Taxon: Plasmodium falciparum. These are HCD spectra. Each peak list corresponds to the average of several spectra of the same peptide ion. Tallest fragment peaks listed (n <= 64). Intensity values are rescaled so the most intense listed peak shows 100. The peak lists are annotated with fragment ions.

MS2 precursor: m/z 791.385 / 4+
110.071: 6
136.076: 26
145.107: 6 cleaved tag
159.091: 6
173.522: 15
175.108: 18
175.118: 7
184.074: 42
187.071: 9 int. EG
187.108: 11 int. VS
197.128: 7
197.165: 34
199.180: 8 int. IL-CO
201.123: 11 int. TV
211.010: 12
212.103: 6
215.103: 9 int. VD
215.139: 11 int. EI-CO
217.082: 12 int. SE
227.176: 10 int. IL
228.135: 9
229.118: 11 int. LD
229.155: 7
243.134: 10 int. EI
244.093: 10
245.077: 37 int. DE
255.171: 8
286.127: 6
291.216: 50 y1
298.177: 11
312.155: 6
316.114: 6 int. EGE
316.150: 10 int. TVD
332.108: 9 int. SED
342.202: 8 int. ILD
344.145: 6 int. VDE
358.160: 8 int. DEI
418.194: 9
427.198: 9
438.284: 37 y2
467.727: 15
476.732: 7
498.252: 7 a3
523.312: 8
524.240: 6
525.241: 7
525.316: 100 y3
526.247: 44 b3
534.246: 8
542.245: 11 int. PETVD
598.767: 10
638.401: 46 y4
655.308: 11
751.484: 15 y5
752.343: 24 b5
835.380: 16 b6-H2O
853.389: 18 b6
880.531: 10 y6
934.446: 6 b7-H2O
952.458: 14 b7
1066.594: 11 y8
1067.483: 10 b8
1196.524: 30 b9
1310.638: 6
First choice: (+144.10)-M(+15.99)SFPETVDEILDVSEDEGEELISFK(+144.10)
Assignment confidence: 0.99
Other possibilities: none found
Modified residues: an iTRAQ 4-plex tag on the N-terminus, oxidation on M1 and an iTRAQ 4-plex tag on K25; Elemental formula: C133[13C]6H216N28[15N]2O51S